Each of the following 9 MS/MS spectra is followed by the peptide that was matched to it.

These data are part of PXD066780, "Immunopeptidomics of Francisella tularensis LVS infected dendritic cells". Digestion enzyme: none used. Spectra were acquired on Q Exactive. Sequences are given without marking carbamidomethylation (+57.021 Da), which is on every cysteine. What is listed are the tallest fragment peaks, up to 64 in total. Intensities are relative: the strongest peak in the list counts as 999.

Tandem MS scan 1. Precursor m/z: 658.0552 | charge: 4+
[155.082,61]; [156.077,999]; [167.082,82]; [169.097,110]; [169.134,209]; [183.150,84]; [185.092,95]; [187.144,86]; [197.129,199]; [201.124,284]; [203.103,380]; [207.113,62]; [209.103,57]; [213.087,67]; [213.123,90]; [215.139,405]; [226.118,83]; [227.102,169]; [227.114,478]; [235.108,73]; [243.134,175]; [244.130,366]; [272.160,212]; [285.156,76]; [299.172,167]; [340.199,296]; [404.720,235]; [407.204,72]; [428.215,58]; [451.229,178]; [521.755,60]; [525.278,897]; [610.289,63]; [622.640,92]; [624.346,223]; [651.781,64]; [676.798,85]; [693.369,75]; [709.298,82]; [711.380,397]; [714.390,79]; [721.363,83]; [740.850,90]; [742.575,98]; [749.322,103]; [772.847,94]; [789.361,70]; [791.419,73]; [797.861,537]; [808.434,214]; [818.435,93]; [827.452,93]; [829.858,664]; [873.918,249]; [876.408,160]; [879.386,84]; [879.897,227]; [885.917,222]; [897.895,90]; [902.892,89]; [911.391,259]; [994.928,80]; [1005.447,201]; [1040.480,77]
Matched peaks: [(156.077, "y1"), (525.278, "y5"), (829.858, "b13 2+"), (227.114, "y2"), (215.139, "a2"), (711.380, "y7"), (244.130, "SVG internal"), (340.199, "y3"), (911.391, "b14 2+"), (404.720, "y8 2+"), (624.346, "y6"), (808.434, "y8"), (451.229, "y4-NH3"), (243.134, "b2"), (299.172, "GQL internal"), (185.092, "PS internal"), (226.118, "y4-NH3 2+"), (167.082, "PS-H2O internal"), (994.928, "b16-NH3 2+"), (285.156, "VGQ internal"), (693.369, "y7-H2O"), (209.103, "y2-H2O")]
Interpretation: LEDNM(+15.99)YKRSNEFDYPSVGQLAH [90%]

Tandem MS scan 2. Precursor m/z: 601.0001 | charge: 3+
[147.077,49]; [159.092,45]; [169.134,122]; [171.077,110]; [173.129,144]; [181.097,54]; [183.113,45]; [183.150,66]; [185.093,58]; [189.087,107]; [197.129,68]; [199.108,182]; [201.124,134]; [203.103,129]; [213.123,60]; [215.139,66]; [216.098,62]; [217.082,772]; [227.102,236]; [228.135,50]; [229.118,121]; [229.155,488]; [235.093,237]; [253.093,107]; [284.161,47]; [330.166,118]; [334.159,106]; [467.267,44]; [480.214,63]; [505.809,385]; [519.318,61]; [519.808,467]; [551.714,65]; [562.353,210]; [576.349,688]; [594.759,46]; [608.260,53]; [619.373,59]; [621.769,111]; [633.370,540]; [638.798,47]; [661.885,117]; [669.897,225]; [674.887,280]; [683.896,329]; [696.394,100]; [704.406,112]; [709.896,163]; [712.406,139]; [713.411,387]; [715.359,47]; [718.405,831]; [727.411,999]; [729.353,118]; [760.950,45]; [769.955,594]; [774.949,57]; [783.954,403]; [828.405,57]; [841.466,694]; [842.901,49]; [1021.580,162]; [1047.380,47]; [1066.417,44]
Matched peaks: [(727.411, "b13 2+"), (718.405, "b13-H2O 2+"), (217.082, "y2-H2O"), (841.466, "b15 2+"), (576.349, "b10 2+"), (633.370, "b11 2+"), (519.808, "b9 2+"), (783.954, "b14 2+"), (683.896, "b12 2+"), (674.887, "b12-H2O 2+"), (235.093, "y2"), (1021.580, "b9-NH3"), (201.124, "a2"), (169.134, "PV-CO internal"), (229.118, "b2"), (330.166, "y3-H2O"), (171.077, "TS-H2O internal"), (189.087, "TS internal"), (197.129, "PV internal"), (215.139, "LT internal"), (216.098, "NT internal"), (185.093, "SP internal"), (774.949, "b14-H2O 2+"), (228.135, "IN internal"), (284.161, "SPV internal")]
Interpretation: VERRLTSPVINTSLDT [99%]

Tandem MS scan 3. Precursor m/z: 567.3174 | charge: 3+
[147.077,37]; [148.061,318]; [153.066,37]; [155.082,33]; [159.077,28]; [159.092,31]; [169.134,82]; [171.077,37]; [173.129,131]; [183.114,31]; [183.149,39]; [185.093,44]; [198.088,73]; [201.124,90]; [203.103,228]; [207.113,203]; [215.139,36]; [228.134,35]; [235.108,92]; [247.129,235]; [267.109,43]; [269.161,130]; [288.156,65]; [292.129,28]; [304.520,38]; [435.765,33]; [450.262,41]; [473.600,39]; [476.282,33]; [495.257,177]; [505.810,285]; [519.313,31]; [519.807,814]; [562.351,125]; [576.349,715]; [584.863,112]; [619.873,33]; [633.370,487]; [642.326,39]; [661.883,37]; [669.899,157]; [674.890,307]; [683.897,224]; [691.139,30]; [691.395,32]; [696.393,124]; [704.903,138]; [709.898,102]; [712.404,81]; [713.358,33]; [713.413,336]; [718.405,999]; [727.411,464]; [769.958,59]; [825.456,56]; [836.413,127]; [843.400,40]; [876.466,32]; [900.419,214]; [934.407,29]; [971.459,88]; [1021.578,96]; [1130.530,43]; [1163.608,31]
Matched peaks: [(718.405, "b13-H2O 2+"), (519.807, "b9 2+"), (576.349, "b10 2+"), (633.370, "b11 2+"), (727.411, "b13 2+"), (674.890, "b12-H2O 2+"), (247.129, "y2"), (683.897, "b12 2+"), (1021.578, "b9-NH3"), (201.124, "a2"), (825.456, "b7-NH3"), (185.093, "SP internal"), (215.139, "LT internal"), (228.134, "IN internal")]
Interpretation: VERRLTSPVINTSLD [90%]

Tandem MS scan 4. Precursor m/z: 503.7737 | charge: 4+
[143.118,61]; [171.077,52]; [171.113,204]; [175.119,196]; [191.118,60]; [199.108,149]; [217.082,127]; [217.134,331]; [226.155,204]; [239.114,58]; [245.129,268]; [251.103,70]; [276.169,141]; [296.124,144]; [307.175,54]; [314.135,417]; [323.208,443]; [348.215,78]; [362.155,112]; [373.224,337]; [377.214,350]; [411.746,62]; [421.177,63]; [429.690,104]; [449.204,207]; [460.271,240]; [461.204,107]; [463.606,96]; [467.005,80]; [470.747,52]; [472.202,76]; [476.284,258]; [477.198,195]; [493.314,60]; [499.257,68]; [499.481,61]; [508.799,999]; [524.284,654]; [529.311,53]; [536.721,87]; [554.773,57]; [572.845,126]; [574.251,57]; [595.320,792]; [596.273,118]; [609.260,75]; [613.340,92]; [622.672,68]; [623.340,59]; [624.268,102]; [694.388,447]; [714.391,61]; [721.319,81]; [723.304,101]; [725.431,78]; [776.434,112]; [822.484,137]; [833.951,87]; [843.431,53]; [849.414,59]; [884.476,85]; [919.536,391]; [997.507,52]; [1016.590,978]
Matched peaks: [(508.799, "y9 2+"), (1016.590, "y9"), (595.320, "y5"), (524.284, "y4"), (694.388, "y6"), (323.208, "KPP internal"), (314.135, "PTD internal"), (919.536, "y8"), (377.214, "y3"), (373.224, "PFK internal"), (217.134, "a2"), (245.129, "b2"), (460.271, "y8 2+"), (171.113, "VA internal"), (226.155, "KP internal"), (175.119, "y1"), (477.198, "PTDY internal"), (199.108, "PT internal"), (296.124, "PTD-H2O internal"), (276.169, "y2"), (822.484, "y7"), (217.082, "TD internal"), (572.845, "y10 2+"), (596.273, "a5"), (776.434, "y13 2+"), (461.204, "b4"), (624.268, "b5"), (463.606, "y12 3+"), (833.951, "y14 2+"), (884.476, "y15 2+"), (721.319, "b6"), (467.005, "y16 4+"), (411.746, "y7 2+"), (143.118, "VA-CO internal"), (493.314, "PPKVA internal"), (574.251, "PTDYP internal")]
Interpretation: FPTDYPFKPPKVAFTTR [99%]

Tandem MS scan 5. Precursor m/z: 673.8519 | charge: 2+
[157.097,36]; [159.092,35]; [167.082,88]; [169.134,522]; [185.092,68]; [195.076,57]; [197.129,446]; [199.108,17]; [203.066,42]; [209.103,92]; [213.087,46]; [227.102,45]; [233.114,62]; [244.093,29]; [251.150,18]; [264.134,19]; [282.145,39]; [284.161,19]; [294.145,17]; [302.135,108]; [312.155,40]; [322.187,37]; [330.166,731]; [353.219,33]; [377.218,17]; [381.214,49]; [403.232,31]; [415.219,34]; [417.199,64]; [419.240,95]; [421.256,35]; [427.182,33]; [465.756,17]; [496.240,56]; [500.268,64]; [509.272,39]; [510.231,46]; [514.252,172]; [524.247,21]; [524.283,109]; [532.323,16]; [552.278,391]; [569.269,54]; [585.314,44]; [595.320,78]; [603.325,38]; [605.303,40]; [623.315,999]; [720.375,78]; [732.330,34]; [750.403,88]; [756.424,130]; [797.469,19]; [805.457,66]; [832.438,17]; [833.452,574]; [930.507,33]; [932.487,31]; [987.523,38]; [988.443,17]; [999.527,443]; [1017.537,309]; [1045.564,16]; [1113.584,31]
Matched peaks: [(623.315, "b6"), (330.166, "y3"), (833.452, "b8"), (169.134, "PV-CO internal"), (197.129, "PV internal"), (999.527, "b10-H2O"), (552.278, "b5"), (1017.537, "b10"), (514.252, "y5"), (524.283, "a5"), (302.135, "b3"), (419.240, "IHAP internal"), (209.103, "HA internal"), (167.082, "PS-H2O internal"), (595.320, "a6"), (720.375, "b7"), (185.092, "PS internal"), (805.457, "a8"), (500.268, "b10-H2O 2+"), (417.199, "y4"), (233.114, "y2"), (496.240, "y5-H2O"), (381.214, "PSPV internal"), (203.066, "b2"), (312.155, "y3-H2O"), (605.303, "b6-H2O"), (509.272, "b10 2+"), (282.145, "PSP internal"), (322.187, "IHA internal"), (157.097, "PS-CO internal"), (421.256, "VIHA internal"), (415.219, "b4"), (930.507, "b9"), (932.487, "y9"), (264.134, "PSP-H2O internal"), (284.161, "SPV internal"), (251.150, "IH internal"), (465.756, "b9 2+"), (1045.564, "y10")]
Interpretation: SDVIHAPLPSPVD [99%]

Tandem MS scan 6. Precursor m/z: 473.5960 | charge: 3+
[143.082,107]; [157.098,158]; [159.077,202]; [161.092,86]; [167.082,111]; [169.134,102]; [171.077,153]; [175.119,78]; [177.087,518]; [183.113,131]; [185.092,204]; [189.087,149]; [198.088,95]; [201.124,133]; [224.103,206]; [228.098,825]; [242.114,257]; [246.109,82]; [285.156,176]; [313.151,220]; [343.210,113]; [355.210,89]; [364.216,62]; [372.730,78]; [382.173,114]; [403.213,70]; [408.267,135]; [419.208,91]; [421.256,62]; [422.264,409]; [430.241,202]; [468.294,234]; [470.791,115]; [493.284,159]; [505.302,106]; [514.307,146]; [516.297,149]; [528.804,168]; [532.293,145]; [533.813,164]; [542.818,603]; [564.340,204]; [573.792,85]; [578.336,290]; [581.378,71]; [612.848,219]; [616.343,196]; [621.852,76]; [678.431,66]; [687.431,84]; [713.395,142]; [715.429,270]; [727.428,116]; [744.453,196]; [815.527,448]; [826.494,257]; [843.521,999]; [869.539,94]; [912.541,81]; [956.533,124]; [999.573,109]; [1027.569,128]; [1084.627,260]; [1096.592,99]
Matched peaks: [(843.521, "b8"), (542.818, "b11 2+"), (177.087, "y2"), (815.527, "a8"), (422.264, "b8 2+"), (578.336, "b12 2+"), (1084.627, "b11"), (242.114, "PSG internal"), (826.494, "b8-NH3"), (313.151, "PSGA internal"), (612.848, "b13-H2O 2+"), (224.103, "PSG-H2O internal"), (185.092, "PS internal"), (159.077, "y2-H2O"), (744.453, "b7"), (533.813, "b11-H2O 2+"), (157.098, "PS-CO internal"), (171.077, "ST-H2O internal"), (189.087, "ST internal"), (514.307, "b10 2+"), (727.428, "b7-NH3"), (470.791, "b9 2+"), (167.082, "PS-H2O internal"), (143.082, "AA internal"), (505.302, "b10-H2O 2+"), (161.092, "ST-CO internal"), (246.109, "y3-H2O"), (372.730, "b7 2+"), (621.852, "b13 2+"), (364.216, "b7-NH3 2+")]
Interpretation: KGLFRAAVPSGASTG [99%]

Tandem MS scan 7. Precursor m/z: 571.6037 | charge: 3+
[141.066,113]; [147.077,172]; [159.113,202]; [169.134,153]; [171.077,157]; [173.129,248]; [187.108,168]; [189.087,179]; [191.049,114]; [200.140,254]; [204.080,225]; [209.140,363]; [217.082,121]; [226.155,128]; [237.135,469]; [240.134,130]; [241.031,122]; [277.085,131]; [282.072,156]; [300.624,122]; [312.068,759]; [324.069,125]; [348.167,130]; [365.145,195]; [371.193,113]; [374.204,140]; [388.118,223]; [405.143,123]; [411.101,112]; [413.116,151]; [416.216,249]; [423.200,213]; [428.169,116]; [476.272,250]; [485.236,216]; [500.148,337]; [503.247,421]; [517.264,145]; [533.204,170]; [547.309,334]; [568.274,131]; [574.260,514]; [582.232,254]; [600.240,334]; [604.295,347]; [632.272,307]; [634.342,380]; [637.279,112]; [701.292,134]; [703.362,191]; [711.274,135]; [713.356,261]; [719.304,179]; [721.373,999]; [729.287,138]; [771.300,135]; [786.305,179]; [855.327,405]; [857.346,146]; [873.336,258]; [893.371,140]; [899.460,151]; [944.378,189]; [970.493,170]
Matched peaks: [(721.373, "y7"), (634.342, "y6"), (547.309, "y5"), (632.272, "b6"), (476.272, "y4"), (416.216, "SAKE internal"), (703.362, "y7-H2O"), (719.304, "b7"), (533.204, "b5"), (374.204, "SSAK internal"), (893.371, "b9"), (701.292, "b7-H2O"), (568.274, "b6-CH4SO"), (405.143, "QEM(+15.99) internal")]
Interpretation: GAQEM(+15.99)VSSSVSSAKETV [99%]

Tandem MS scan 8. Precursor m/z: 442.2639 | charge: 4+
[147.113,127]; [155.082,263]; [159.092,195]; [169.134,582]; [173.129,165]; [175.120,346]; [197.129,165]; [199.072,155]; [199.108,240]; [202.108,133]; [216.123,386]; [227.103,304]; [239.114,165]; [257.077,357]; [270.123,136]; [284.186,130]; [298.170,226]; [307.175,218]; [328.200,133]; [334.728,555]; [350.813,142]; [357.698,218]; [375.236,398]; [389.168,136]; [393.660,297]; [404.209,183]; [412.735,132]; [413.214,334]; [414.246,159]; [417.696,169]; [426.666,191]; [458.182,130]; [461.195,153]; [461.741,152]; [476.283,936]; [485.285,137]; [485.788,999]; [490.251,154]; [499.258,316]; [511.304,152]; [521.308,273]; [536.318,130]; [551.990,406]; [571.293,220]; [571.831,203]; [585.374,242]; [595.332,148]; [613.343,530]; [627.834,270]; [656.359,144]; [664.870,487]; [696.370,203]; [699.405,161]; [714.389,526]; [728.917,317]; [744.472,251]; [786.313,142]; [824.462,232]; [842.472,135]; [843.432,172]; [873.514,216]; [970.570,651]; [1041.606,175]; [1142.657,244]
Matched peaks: [(485.788, "y8 2+"), (970.570, "y8"), (664.870, "y11 2+"), (728.917, "y12 2+"), (521.308, "y9 2+"), (744.472, "y6"), (1142.657, "y10"), (873.514, "y7"), (571.831, "y10 2+"), (696.370, "PEALRE internal"), (159.092, "immonium W"), (1041.606, "y9"), (414.246, "REK internal"), (511.304, "PVKW internal"), (595.332, "b11-NH3 2+"), (656.359, "y11-NH3 2+"), (147.113, "y1")]
Interpretation: LPVKWTAPEALREKK [99%]

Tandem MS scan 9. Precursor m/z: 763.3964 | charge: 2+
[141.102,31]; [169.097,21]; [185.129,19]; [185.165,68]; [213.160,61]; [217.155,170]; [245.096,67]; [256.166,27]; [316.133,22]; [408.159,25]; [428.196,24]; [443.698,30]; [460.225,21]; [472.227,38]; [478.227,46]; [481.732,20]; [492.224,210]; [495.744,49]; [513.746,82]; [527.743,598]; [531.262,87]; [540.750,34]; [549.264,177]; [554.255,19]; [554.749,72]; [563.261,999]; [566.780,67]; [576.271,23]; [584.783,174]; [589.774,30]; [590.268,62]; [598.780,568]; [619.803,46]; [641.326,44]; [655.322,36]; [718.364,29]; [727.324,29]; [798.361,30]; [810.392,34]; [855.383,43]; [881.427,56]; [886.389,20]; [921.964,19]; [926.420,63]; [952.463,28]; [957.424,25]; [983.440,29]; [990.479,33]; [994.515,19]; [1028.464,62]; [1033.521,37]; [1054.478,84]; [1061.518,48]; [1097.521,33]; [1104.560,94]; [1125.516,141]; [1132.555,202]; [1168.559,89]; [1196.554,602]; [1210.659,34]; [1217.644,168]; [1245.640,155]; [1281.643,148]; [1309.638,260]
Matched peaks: [(563.261, "b10 2+"), (1196.554, "b11"), (527.743, "b9 2+"), (598.780, "b11 2+"), (1309.638, "b12"), (1132.555, "b11-CH4SO"), (217.155, "y2"), (1245.640, "b12-CH4SO"), (1281.643, "a12"), (1125.516, "b10"), (1168.559, "a11"), (1054.478, "b9"), (554.749, "b10-NH3 2+"), (185.165, "IV-CO internal"), (245.096, "PM(+15.99) internal"), (926.420, "b8"), (590.268, "b11-NH3 2+"), (213.160, "IV internal"), (1061.518, "b10-CH4SO"), (855.383, "b7"), (655.322, "b12 2+"), (1210.659, "y11"), (1097.521, "a10"), (990.479, "b9-CH4SO"), (141.102, "a2"), (798.361, "b6"), (589.774, "b11-H2O 2+"), (727.324, "PM(+15.99)YYR internal"), (256.166, "AAI internal"), (408.159, "PM(+15.99)Y internal"), (428.196, "b7 2+"), (316.133, "b3"), (169.097, "b2"), (185.129, "AI internal"), (554.255, "b10-H2O 2+")]
Interpretation: APM(+15.99)YYRGAQAAIVV [99%]